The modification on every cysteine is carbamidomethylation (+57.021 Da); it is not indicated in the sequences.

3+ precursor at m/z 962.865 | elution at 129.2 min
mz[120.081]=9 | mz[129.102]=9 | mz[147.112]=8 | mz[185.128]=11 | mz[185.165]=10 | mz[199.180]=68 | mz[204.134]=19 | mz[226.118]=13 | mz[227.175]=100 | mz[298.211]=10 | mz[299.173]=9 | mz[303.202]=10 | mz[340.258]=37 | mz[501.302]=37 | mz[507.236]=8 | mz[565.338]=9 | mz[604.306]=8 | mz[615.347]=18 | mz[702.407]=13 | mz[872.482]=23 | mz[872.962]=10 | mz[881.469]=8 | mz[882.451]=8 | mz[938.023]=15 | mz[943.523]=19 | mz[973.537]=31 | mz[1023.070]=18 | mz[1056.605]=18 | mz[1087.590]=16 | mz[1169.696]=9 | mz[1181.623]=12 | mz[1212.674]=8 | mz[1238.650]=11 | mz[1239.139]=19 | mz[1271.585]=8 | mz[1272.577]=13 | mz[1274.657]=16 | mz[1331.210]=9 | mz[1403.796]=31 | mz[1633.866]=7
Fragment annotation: b2 at 227.175 | a2 at 199.180 | b3 at 340.258 | y5 at 501.302 | y19++ at 973.537 | y14 at 1403.796 | y9 at 872.482 | y24++ isotope at 1239.139 | y2 at 204.134 | y10 at 943.523 | y20++ at 1023.070 | y11 at 1056.605 | y6 at 615.347 | y21++ at 1087.590 | y18++ at 938.023 | y14++ at 702.407 | y23++ at 1181.623 | y24++ at 1238.650 | int. LA at 185.128 | y17-NH3++ at 872.962 | y3 at 303.202 | int. LLA at 298.211 | y1-H2O at 129.102 | y12 at 1169.696 | b6-NH3 at 565.338 | y6-H2O++ at 299.173 | y1 at 147.112 | y17++ at 881.469
Best match: LLLANGMEVALQTEPHLLAGTVNPTVGK
Confidence in the match: 99%
Calculated monoisotopic mass: 2885.5685 Da
Cleavages seen: 19 of 27
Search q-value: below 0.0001
Species: Mus musculus
Measured neutral mass: 2885.573 Da

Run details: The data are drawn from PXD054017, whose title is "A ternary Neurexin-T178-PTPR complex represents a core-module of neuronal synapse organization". The study covers Mus musculus and Rattus norvegicus. Experimental condition: material: brain membrane fraction; treatment: none (input membranes); method: Q Exactive HF-X, HCD top25. Proteins were digested with trypsin. The peptide ions were fragmented by HCD.